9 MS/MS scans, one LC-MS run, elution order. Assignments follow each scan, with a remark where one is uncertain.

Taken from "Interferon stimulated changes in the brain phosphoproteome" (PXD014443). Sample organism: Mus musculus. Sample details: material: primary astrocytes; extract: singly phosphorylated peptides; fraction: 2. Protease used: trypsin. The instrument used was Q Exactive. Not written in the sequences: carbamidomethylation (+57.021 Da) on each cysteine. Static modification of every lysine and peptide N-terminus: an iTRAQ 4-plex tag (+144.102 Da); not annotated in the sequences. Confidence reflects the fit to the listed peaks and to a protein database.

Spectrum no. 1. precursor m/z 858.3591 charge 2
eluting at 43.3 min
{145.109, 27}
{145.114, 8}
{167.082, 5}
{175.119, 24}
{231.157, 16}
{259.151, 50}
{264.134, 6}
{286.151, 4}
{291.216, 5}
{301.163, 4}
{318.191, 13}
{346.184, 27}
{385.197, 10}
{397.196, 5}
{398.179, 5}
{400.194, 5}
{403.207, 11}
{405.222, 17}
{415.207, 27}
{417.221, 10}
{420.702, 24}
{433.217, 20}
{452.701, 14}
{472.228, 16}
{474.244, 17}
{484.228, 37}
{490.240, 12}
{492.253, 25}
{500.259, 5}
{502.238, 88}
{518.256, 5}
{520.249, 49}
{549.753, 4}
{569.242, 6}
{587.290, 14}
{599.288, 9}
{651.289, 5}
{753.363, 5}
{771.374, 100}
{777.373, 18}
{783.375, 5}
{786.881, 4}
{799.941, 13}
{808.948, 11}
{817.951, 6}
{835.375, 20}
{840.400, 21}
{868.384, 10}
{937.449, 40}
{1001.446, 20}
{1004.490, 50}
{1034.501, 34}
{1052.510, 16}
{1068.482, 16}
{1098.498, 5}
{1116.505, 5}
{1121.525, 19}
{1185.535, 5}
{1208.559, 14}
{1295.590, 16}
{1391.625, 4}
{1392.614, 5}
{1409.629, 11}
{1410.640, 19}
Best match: NSSSPPS(+79.97)PSSM(+15.99)NQR (98%)
Molecular formula: C61[13C]3H107N21[15N]O29PS
Bonds covered: 8 of 13
Peak labels: 771.37 [y7-CH4SO]; 502.24 [b4-H2O]; 259.15 [b1]; 520.25 [b4]; 346.18 [b2]; 415.21 [b3-H2O]; 145.11 [intact tag]; 492.25 [a4]; 175.12 [y1]; 835.38 [y7]; 433.22 [b3]; 1001.45 [y9-H3PO4]; 405.22 [a3]; 231.16 [a1]; 452.70 [y8-H3PO4 2+]; 587.29 [y5-CH4SO]; 318.19 [a2]; 417.22 [y3]; 599.29 [b5-H2O]; 783.38 [b7-H3PO4]; 651.29 [y5]; 1098.50 [y10-H3PO4]; 400.19 [y3-NH3]; 1185.54 [y11-H3PO4]; 500.26 [y4-CH4SO]; 549.75 [y10-H3PO4 2+]; 286.15 [y2-NH3]

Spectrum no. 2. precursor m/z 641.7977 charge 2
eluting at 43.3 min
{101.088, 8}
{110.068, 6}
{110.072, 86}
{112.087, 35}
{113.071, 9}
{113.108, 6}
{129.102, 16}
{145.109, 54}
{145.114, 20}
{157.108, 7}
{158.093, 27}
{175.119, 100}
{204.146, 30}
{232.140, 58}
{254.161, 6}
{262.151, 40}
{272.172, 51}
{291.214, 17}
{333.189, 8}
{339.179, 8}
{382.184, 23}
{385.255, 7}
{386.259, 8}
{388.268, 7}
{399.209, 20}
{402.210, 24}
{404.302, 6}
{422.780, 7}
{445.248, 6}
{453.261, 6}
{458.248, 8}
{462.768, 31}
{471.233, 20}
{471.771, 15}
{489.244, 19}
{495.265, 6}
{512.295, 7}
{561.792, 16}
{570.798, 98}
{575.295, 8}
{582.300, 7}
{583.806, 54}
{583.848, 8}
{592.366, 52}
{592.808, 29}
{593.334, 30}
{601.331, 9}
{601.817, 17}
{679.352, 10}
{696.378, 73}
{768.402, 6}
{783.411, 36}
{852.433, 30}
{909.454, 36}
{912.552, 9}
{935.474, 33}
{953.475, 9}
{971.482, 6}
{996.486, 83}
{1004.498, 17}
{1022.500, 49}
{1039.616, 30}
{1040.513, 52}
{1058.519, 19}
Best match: STS(+79.97)SPSLHSR (90%); alternatively STSS(+79.97)PSLHSR (10%)
The fragments leave the site open.
Molecular formula: C46[13C]3H84N16[15N]O21P
Bonds covered: 8 of 9
Peak labels for the leading candidate: 175.12 [y1]; 110.07 [immonium H]; 696.38 [y6]; 232.14 [b1]; 145.11 [intact tag]; 262.15 [y2]; 783.41 [y7]; 112.09 [immonium R-NH3]; 204.15 [a1]; 852.43 [y8-H3PO4]; 592.81 [p-H3PO4 2+]; 158.09 [y1-NH3]; 402.21 [b3-H3PO4]; 382.18 [y3-NH3]; 399.21 [y3]; 489.24 [b4-H3PO4]; 679.35 [y6-NH3]; 953.48 [y9-H3PO4]; 333.19 [b2]; 582.30 [y5-NH3]; 512.30 [y4]; 157.11 [y1-H2O]; 495.27 [y4-NH3]

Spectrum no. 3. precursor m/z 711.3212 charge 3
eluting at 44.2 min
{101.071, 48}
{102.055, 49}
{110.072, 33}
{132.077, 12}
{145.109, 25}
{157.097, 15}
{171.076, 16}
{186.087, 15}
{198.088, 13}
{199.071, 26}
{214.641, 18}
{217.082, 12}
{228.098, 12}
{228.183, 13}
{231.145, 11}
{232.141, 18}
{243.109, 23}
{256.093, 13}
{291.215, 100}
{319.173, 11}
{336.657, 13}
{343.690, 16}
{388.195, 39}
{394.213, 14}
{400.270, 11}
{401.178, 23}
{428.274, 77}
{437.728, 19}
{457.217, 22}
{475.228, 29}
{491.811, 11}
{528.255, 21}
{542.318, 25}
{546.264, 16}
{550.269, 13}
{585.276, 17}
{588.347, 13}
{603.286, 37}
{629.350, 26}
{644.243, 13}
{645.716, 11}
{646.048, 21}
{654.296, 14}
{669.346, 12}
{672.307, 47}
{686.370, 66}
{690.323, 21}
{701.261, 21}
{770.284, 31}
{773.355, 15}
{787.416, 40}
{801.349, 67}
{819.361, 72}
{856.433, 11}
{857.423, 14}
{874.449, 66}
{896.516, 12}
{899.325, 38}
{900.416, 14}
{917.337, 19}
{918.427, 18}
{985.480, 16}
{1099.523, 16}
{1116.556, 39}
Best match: SSS(+79.97)SAGSEVGGQSTGSNHK (70%); alternatively SSSS(+79.97)AGSEVGGQSTGSNHK (25%)
The fragments leave the site open.
Peak labels for the leading candidate: 291.22 [y1]; 428.27 [y2]; 819.36 [b8-H3PO4]; 686.37 [y5]; 874.45 [y7]; 102.06 [immonium E]; 101.07 [immonium Q]; 787.42 [y6]; 388.20 [b3-H3PO4]; 1116.56 [y10]; 899.33 [b8-H2O]; 603.29 [b6-H3PO4]; 110.07 [immonium H]; 770.28 [b7-H2O]; 475.23 [b4-H3PO4]; 629.35 [y4]; 199.07 [int. SE-H2O]; 145.11 [intact tag]; 542.32 [y3]; 243.11 [int. GGQ]; 690.32 [b7-H3PO4]; 701.26 [b6]; 917.34 [b8]; 437.73 [y7 2+]; 214.64 [y2 2+]; 232.14 [b1]; 918.43 [b9-H3PO4]; 343.69 [y5 2+]; 1099.52 [y10-NH3]; 546.26 [b5-H3PO4]; 985.48 [y8-NH3]; 186.09 [int. GQ]; 157.10 [int. VG]; 394.21 [y6 2+]; 857.42 [y7-NH3]; 644.24 [b5]; 550.27 [y10-NH3 2+]; 669.35 [y5-NH3]; 217.08 [int. SE]; 319.17 [b2]; 856.43 [y7-H2O]

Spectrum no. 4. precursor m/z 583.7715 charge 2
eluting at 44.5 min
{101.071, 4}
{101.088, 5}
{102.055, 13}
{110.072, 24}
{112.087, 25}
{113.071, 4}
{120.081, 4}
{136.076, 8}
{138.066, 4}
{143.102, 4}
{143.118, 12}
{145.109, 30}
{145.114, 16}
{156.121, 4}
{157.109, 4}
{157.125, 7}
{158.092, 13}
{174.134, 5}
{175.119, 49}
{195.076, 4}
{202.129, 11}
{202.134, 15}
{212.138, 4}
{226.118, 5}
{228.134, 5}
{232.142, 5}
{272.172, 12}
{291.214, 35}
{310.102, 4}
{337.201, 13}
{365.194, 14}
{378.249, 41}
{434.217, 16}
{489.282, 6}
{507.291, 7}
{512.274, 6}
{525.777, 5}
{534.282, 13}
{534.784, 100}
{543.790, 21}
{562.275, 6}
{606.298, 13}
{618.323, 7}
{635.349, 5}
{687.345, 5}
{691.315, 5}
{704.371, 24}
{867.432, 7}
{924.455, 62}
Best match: GYS(+79.97)QESK (99%)
Molecular formula: C41[13C]6H76N11[15N]2O19P
Bonds covered: 6 of 6
Peak labels: 534.78 [p-H3PO4 2+]; 378.25 [y2]; 291.21 [y1]; 145.11 [intact tag]; 704.37 [y5-H3PO4]; 434.22 [b3-H3PO4]; 365.19 [b2]; 337.20 [a2]; 102.06 [immonium E]; 202.13 [b1]; 136.08 [immonium Y]; 618.32 [y4-NH3]; 507.29 [y3]; 867.43 [y6-H3PO4]; 489.28 [y3-H2O]; 562.28 [b4-H3PO4]; 174.13 [a1]; 691.32 [b5-H3PO4]; 635.35 [y4]; 101.07 [immonium Q]

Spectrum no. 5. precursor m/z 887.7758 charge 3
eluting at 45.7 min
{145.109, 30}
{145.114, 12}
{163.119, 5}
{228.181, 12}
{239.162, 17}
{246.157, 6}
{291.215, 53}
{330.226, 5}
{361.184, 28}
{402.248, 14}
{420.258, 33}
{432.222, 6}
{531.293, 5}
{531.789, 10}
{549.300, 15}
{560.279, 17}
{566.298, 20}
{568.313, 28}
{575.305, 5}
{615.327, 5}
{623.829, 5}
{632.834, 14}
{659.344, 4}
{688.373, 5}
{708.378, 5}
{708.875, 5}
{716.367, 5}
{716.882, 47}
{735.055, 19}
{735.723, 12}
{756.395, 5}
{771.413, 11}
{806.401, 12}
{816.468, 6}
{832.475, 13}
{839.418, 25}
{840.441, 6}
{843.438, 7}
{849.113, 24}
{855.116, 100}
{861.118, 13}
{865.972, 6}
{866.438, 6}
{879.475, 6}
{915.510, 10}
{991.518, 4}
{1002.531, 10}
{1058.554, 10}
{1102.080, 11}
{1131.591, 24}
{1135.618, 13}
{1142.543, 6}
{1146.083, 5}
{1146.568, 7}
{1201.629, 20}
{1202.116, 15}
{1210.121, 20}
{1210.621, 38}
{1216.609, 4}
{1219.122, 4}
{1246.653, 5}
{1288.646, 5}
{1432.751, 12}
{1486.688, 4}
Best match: TDAQKTES(+79.97)PAEGKEQEEK (98%)
Molecular formula: C97[13C]12H182N27[15N]4O43P
Bonds covered: 13 of 17
Peak labels: 855.12 [p-H3PO4 3+]; 291.22 [y1]; 716.88 [y10 2+]; 420.26 [y2]; 145.11 [intact tag]; 568.31 [y7 2+]; 361.18 [b2]; 1131.59 [b8-H3PO4]; 566.30 [b8-H3PO4 2+]; 560.28 [b4]; 549.30 [y3]; 402.25 [y2-H2O]; 632.83 [y8 2+]; 832.48 [b5]; 1135.62 [y7]; 1432.75 [y10]; 806.40 [y5]; 1102.08 [y16-H3PO4 2+]; 531.79 [b7 2+]; 915.51 [b6-H2O]; 1002.53 [y14-H3PO4 2+]; 432.22 [b3]; 879.48 [b13-H3PO4 2+]; 866.44 [y13-H3PO4 2+]; 246.16 [b1]; 531.29 [y3-H2O]; 330.23 [int. GK]; 623.83 [y8-H2O 2+]; 1246.65 [y8-H2O]; 659.34 [y4-H2O]

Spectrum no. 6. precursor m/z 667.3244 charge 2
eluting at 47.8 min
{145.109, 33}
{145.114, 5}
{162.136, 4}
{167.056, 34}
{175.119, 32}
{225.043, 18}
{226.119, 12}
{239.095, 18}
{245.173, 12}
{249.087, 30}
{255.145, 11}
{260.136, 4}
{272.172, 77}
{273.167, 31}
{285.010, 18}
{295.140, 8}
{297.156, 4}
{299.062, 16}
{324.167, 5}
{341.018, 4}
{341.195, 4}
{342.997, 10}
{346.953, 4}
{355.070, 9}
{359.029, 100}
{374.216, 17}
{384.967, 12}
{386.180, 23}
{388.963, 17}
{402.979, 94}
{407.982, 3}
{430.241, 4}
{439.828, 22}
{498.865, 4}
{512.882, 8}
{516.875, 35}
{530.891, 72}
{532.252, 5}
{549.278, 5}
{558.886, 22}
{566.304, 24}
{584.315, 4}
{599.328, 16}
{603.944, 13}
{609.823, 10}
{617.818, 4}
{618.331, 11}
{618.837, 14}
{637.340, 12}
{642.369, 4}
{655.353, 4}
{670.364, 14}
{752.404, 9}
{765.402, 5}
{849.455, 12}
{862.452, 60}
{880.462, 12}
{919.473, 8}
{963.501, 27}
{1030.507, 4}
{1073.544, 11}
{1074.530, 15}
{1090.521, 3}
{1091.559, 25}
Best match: QTPQAPQS(+79.97)PR (99%)
Molecular formula: C50[13C]3H89N17[15N]O20P
Bonds covered: 6 of 9
Peak labels: 272.17 [y2]; 862.45 [y8-H3PO4]; 145.11 [intact tag]; 175.12 [y1]; 273.17 [b1]; 963.50 [y9-H3PO4]; 566.30 [y5-H3PO4]; 374.22 [b2]; 599.33 [b4]; 618.84 [p-H3PO4 2+ 13C]; 670.36 [b5]; 637.34 [y6-H3PO4]; 245.17 [a1]; 255.15 [y2-NH3]; 618.33 [p-H3PO4 2+]; 765.40 [y7-H3PO4]; 297.16 [int. PQA]; 642.37 [a5]; 341.20 [y3-H3PO4]

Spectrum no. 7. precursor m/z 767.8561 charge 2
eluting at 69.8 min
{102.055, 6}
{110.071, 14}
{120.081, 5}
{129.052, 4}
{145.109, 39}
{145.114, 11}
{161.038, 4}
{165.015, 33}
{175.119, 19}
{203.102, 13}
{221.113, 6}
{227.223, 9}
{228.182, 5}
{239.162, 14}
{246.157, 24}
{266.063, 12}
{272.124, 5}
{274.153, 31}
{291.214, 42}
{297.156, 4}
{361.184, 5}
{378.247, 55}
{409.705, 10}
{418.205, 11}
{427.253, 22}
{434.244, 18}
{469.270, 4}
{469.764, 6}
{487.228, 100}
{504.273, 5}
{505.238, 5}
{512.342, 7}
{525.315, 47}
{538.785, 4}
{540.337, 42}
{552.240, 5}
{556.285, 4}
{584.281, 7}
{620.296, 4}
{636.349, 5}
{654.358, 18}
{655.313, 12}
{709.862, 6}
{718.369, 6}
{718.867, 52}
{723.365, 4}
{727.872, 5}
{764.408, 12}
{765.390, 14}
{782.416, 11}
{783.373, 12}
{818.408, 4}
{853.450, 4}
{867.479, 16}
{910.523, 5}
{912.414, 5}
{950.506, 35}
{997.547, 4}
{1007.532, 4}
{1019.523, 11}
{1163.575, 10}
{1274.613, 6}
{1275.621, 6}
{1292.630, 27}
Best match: ESGS(+79.97)PAQEFSK (99%)
Molecular formula: C57[13C]6H100N15[15N]2O25P
Bonds covered: 10 of 10
Peak labels: 487.23 [b4-H3PO4]; 378.25 [y2]; 718.87 [p-H3PO4 2+]; 525.32 [y3]; 291.21 [y1]; 145.11 [intact tag]; 950.51 [y7]; 274.15 [b1]; 246.16 [a1]; 654.36 [y4]; 765.39 [y5-NH3]; 764.41 [y5-H2O]; 783.37 [b7-H3PO4]; 655.31 [b6-H3PO4]; 782.42 [y5]; 1019.52 [y8-H3PO4]; 418.21 [b3]; 1163.58 [y10-H3PO4]; 584.28 [b5-H3PO4]; 102.06 [immonium E]; 636.35 [y4-H2O]; 361.18 [b2]; 912.41 [b8-H3PO4]; 120.08 [immonium F]; 853.45 [y6]; 297.16 [int. PAQ]

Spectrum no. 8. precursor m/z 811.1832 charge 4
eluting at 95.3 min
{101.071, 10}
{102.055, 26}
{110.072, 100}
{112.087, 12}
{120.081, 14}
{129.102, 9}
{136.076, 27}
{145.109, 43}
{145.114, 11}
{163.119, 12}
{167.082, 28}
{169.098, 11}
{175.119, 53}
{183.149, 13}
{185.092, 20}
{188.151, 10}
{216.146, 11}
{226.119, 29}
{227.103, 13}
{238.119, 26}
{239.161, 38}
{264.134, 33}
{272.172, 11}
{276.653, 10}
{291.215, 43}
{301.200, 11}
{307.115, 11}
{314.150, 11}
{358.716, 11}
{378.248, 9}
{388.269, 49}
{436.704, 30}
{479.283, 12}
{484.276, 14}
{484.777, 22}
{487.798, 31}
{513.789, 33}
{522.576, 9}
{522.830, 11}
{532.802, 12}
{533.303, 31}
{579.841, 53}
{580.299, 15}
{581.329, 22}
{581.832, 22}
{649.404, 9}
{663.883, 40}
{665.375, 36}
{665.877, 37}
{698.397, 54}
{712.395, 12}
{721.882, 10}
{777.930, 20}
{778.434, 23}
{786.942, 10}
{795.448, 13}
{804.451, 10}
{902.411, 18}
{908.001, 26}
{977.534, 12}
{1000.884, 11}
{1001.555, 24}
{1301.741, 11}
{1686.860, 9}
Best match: AATATRPPGPPPAPQPPS(+79.97)PAPSPPPRPALAR (90%)
Molecular formula: C140[13C]3H230N42[15N]O41P
Bonds covered: 11 of 30
Peak labels: 579.84 [y11 2+]; 175.12 [y1]; 145.11 [intact tag]; 663.88 [y13 2+]; 665.88 [b13 2+ 13C]; 665.38 [b13 2+]; 487.80 [y9 2+]; 908.00 [y18-H3PO4 2+]; 778.43 [b15 2+ 13C]; 581.83 [b11 2+ 13C]; 581.33 [b11 2+]; 777.93 [b15 2+]; 484.28 [b9 2+]; 479.28 [y9-NH3 2+]; 112.09 [immonium R-NH3]; 532.80 [b10 2+]; 358.72 [b6 2+]; 216.15 [b1]; 101.07 [immonium Q]; 188.15 [a1]

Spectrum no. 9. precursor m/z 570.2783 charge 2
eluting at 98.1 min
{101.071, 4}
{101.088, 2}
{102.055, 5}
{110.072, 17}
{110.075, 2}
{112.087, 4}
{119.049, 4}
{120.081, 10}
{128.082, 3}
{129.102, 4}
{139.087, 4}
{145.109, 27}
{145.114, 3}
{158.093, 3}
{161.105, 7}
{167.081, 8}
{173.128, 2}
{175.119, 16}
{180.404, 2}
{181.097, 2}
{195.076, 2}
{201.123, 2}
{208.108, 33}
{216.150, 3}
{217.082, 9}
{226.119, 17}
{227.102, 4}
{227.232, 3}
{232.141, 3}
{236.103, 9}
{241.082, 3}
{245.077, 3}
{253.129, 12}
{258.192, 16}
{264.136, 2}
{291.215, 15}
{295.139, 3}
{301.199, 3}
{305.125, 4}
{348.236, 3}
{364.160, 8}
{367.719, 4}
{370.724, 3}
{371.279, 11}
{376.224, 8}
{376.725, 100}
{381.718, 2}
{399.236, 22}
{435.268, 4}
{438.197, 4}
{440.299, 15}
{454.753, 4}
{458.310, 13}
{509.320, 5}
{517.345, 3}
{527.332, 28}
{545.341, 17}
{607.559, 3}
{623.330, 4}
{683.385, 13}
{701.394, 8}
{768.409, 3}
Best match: LLSSSS(+79.97)PQP (90%); alternatively LLSSS(+79.97)SPQP (10%)
The fragments leave the site open.
Molecular formula: C43[13C]3H79N11[15N]O19P
Bonds covered: 4 of 8
Peak labels for the leading candidate: 527.33 [b4-H2O]; 145.11 [intact tag]; 226.12 [y2-H2O]; 545.34 [b4]; 258.19 [b1]; 440.30 [b3-H2O]; 458.31 [b3]; 371.28 [b2]; 701.39 [b6-H3PO4]; 227.10 [y2-NH3]; 101.07 [immonium Q]; 517.35 [a4]